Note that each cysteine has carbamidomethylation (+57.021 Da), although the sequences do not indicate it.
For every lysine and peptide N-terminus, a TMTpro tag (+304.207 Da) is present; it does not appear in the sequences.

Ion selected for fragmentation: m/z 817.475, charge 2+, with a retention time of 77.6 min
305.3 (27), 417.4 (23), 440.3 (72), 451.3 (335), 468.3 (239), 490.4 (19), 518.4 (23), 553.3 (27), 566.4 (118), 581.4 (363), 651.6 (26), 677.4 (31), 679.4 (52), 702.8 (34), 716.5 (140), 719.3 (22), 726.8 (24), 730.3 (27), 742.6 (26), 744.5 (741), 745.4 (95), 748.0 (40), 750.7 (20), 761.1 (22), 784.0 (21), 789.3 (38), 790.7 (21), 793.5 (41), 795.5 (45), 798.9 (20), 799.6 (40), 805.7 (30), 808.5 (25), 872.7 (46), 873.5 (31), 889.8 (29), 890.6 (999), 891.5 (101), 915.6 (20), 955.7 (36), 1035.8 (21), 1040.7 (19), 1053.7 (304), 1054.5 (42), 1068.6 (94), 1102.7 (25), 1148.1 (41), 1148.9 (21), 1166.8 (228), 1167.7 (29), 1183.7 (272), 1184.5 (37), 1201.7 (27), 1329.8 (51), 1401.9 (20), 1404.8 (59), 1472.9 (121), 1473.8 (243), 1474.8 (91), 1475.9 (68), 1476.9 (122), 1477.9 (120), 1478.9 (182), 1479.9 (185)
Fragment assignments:
| m/z | ion |
|---|---|
| 440.3 | a1 |
| 451.3 | y1 |
| 468.3 | b1 |
| 553.3 | a2 |
| 566.4 | y2 |
| 581.4 | b2 |
| 679.4 | y3 |
| 716.5 | a3 |
| 744.5 | b3 |
| 745.4 | b3 isotope |
| 793.5 | y4 |
| 808.5 | parent-H2O++ |
| 872.7 | y5-H2O |
| 890.6 | y5 |
| 891.5 | y5 isotope |
| 955.7 | b5 |
| 1053.7 | y6 |
| 1054.5 | y6 isotope |
| 1068.6 | b6 |
| 1166.8 | y7 |
| 1167.7 | y7 isotope |
| 1183.7 | b7 |
| 1184.5 | b7 isotope |
Best candidate: YLYPNIDK (prob. 99%)
Modifications: only the fixed ones
Chemical formula: C65[13C]14H122N12[15N]4O20
Share of listed intensity explained: 68%
Backbone bonds with an ion: 7 of 7
Protein: Signal transducer and activator of transcription 1-alpha/beta (STAT1, P42224)
Stretches of unproven order: none

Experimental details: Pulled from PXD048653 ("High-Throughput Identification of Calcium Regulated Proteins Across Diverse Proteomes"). This one is from Homo sapiens. HEK293T lysate mixed with EGTA, CaCl2, MgCl2 or both, heated 42-62 °C, soluble fraction collected; reduced, alkylated, SP3 cleanup, LysC/trypsin digestion, TMTpro labelling, fractionation; Orbitrap Eclipse LC-MS/MS. Sample conditions: strain: HEK293T; material: cell lysate, soluble fraction after heating; treatment: thermal gradient 42-62 °C (PISA); fraction: 2. The digesting enzyme was trypsin. Acquisition: CID on Orbitrap Eclipse. MS2 resolution: low (0.5 m/z tolerance).